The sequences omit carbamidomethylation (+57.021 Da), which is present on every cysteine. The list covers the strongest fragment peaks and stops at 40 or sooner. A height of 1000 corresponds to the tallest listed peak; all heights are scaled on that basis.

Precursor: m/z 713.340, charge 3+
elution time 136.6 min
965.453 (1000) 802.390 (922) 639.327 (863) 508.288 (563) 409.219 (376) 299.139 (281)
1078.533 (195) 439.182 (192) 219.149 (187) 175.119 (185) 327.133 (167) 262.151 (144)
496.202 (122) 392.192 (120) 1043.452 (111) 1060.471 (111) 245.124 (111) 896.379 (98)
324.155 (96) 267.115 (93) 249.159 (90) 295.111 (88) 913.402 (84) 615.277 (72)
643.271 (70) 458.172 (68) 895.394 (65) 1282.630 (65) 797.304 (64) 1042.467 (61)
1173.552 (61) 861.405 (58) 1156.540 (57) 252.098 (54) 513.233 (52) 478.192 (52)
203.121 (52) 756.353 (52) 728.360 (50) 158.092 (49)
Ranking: {"VFNGPPEDGFIYYMVFSR": "99%"}
Modified residues: none | Chemical formula: C102H140N22O27S | Calculated mass: 2136.9979 Da | Share of listed intensity explained: 91% | Taxon: Salmo salar | Neutral mass: 2136.998 Da
Fragment assignments: y1 +R 175.119, y2 +S 262.151, y3 +F 409.219, y4 +V 508.288, y5 +M 639.327, y6 +Y 802.390, y7 +Y 965.453, y8 +I 1078.533, y10 +GF 1282.630, b9 913.402, b10 +F 1060.471, b11 +I 1173.552, y1-NH3 158.092, y2-NH3 245.124, y3-NH3 392.192, b9-H2O 895.394, b9-NH3 896.379, b10-H2O 1042.467, b10-NH3 1043.452, a2 219.149, internal YM-CO 267.115, internal YM 295.111, internal YY-CO 299.139, internal PPE 324.155, internal YY 327.133, internal PPED 439.182, internal YYM 458.172, internal PPEDG 496.202, internal PPEDGF 643.271

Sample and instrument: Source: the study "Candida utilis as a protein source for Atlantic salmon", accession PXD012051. Derived from Salmo salar. The sample: material: blood plasma. For digestion, trypsin was used. What were the spectra measured on? Q Exactive.